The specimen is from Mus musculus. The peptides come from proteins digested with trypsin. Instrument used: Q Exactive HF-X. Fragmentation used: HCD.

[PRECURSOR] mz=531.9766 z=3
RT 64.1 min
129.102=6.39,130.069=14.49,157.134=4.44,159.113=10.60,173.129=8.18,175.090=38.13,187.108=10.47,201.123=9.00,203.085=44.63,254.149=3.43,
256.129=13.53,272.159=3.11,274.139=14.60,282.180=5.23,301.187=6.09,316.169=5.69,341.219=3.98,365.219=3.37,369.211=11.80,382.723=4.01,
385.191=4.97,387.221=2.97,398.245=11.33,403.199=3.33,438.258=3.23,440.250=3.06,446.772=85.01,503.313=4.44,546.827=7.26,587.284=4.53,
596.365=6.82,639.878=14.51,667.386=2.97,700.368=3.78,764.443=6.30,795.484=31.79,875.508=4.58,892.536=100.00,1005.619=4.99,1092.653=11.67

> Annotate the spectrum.
y8 = 892.54 | y8++ = 446.77 | b2 = 203.09 | a2 = 175.09 | y7 = 795.48 | internal-SVS = 274.14 | y12++ = 639.88 | internal-SVS-H2O = 256.13 | y10 = 1092.65 | y7++ = 398.25 | y2-NH3 = 187.11 | internal-IS = 201.12 | internal-IS-CO = 173.13 | y10++ = 546.83 | y11++ = 596.37 | y1-H2O = 129.10 | y3 = 301.19 | b3 = 316.17 | y9 = 1005.62 | b4-H2O = 385.19 | y8-NH3 = 875.51 | y9++ = 503.31 | internal-AIS-H2O = 254.15 | b4 = 403.20 | y8-NH3++ = 438.26 | internal-AIS = 272.16 | internal-ISVS = 387.22

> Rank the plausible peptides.
MAISVSLPPLRQPGK (very high)

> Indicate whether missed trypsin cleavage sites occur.
The count is 1, after R11.